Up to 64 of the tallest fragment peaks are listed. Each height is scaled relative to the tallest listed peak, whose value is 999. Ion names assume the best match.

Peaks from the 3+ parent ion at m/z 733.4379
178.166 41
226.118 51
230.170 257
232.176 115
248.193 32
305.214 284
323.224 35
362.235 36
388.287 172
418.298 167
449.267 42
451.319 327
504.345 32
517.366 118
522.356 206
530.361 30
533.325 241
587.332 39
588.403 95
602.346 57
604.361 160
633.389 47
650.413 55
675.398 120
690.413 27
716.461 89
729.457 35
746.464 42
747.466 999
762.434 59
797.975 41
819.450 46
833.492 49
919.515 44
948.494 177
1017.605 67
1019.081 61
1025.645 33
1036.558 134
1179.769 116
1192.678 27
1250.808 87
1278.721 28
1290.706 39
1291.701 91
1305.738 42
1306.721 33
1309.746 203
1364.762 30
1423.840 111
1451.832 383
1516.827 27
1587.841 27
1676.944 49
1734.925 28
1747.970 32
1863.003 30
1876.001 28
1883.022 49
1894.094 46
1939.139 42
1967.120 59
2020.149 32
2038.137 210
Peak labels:
451.32: y1 +K(+304.21)
522.36: y2 +A
650.41: y3 +Q
747.47: y4 +P
1179.77: y5 +K(+304.21)
1250.81: y6 +A
797.98: y10^2
833.49: y11^2 +A
533.33: b1 +(+304.21)-K(+100.02)
604.36: b2 +A
675.40: b3 +A
762.43: b4 +S
819.45: b5 +G
948.49: b6 +E
1451.83: b8 +AK(+304.21)
1676.94: b10 +PQ
1747.97: b11 +A
504.35: y2-H2O
633.39: y3-NH3
729.46: y4-H2O
587.33: b2-NH3
1423.84: a8
226.12: int PQ
530.36: int K(+304.21)P
690.41: int GEAK(+304.21)
305.21: tag ion
Peptide candidates:
1. (+304.21)-K(+100.02)AASGEAK(+304.21)PQAK(+304.21)	90%
Modifications: a TMTpro tag on the N-terminus, succinylation on K1, a TMTpro tag on K8 and a TMTpro tag on K12
Theoretical neutral mass: 2197.2888 Da
Precursor mass error: +1.4 ppm
Matched intensity: 58%
Bonds covered: 11 of 11
From protein: Histone H1.2 (H1-2, P15864)
Location: 110-121
Order not fixed by the main ion series: none

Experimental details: Source organism: Mus musculus. Proteomic atlas of aging across eight mouse tissues (aorta, brain, heart, kidney, liver, lung, gastrocnemius muscle, abdominal skin) from male mice aged 6, 15, 24 and 30 months, with 4 biological replicates per age. Whole-tissue lysates and, for five tissues, a low-soluble protein-enriched fraction were analysed with TMT16plex labelling, so each multiplexed run combines all ages. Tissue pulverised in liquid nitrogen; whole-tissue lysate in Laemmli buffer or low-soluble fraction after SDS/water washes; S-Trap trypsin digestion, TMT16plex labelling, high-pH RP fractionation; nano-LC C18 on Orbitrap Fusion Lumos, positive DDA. Sample details: strain: C57BL/6J; genotype: wild type; mixed in run: ages 6, 15, 24 and 30 months. Protein cleavage by trypsin. Instrument | Orbitrap Fusion Lumos.